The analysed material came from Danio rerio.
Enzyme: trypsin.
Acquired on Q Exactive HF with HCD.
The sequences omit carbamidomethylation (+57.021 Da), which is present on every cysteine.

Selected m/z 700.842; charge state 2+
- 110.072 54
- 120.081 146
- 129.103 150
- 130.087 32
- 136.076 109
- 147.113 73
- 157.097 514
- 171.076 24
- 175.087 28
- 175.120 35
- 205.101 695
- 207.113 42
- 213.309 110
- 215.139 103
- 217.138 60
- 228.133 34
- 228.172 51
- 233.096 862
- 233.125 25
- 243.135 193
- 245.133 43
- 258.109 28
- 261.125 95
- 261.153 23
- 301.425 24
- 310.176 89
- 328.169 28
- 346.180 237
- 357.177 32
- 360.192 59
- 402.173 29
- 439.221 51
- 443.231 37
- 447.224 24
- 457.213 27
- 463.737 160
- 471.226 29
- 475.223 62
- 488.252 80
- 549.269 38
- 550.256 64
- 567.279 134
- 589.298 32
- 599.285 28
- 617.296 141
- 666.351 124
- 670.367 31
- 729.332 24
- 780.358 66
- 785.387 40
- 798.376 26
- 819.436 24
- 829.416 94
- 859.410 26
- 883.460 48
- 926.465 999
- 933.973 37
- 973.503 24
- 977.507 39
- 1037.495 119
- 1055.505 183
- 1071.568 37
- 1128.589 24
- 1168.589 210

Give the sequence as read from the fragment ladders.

Neutral precursor mass: 1399.669 Da, from m/z 700.842 at charge 2+.

y ladder, starting at 19.018 for water plus a proton, read from the C-terminus:
y1 147.113: +128.095 = K
y2 310.176: +163.063 = Y
y3 439.221: +129.045 = E
y4 567.279: +128.058 = Q
y5 666.351: +99.072 = V
y6 829.416: +163.065 = Y
y7 926.465: +97.049 = P
y8 1055.505: +129.040 = E
y9 1168.589: +113.084 = L/I
Step from the final y ion to the whole peptide (MH+): 232.09 = tentatively M + T, order unknown

The b series is read from the N-terminus and starts from a proton (1.007):
b2 233.096: +232.089 = tentatively M + T, order unknown
b3 346.180: +113.084 = L/I
b4 475.223: +129.043 = E

From these steps alone: [232.089 Da]LEPYVQEYK. Read L as L or I.

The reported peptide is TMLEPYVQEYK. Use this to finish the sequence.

232.089 = TM (calculated 232.088)
Calculated mass 1399.669 Da; observed 1399.669 Da.

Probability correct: 99%
Labelled peaks: 129.103 y1-H2O | 130.087 y1-NH3 | 136.076 imm Y | 147.113 y1 | 205.101 a2 | 215.139 internal-LE-CO | 217.138 internal-ML-CO | 228.133 internal-VQ | 233.096 b2 | 243.135 internal-LE | 245.133 internal-ML | 258.109 internal-QE | 261.125 internal-PY | 310.176 y2 | 328.169 b3-H2O | 346.180 b3 | 357.177 internal-VQE | 360.192 internal-PYV | 439.221 y3 | 457.213 b4-H2O | 463.737 y7++ | 471.226 internal-MLEP | 475.223 b4 | 488.252 internal-PYVQ | 549.269 y4-H2O | 550.256 y4-NH3 | 567.279 y4 | 617.296 internal-PYVQE | 666.351 y5 | 780.358 internal-PYVQEY | 829.416 y6 | 926.465 y7 | 1037.495 y8-H2O | 1055.505 y8 | 1168.589 y9